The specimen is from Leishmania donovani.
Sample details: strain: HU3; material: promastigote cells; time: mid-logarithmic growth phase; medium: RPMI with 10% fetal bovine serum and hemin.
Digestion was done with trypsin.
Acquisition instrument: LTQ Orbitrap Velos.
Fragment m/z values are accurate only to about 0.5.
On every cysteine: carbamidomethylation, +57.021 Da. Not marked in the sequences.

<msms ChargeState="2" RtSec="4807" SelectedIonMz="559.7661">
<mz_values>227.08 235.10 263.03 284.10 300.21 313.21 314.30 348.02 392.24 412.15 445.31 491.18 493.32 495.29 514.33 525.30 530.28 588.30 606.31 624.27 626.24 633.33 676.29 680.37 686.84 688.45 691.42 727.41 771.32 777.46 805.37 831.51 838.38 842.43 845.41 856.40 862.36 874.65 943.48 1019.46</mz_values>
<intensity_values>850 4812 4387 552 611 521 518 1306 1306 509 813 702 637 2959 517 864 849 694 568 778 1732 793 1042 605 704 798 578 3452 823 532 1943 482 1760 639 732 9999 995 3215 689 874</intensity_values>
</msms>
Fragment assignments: 235.10 -> a2; 263.03 -> b2; 348.02 -> y3; 392.24 -> b3; 493.32 -> b4; 495.29 -> y4; 606.31 -> b5-H2O; 624.27 -> b5; 626.24 -> y5; 727.41 -> y6; 771.32 -> b6; 838.38 -> y7-H2O; 856.40 -> y7; 1019.46 -> y8
Best match: VYETMFSNK
Match probability: 99%
Modified residues: none | Precursor error: +5.6 ppm | Intensity explained: 62% | Cleavages seen: 6 of 8 | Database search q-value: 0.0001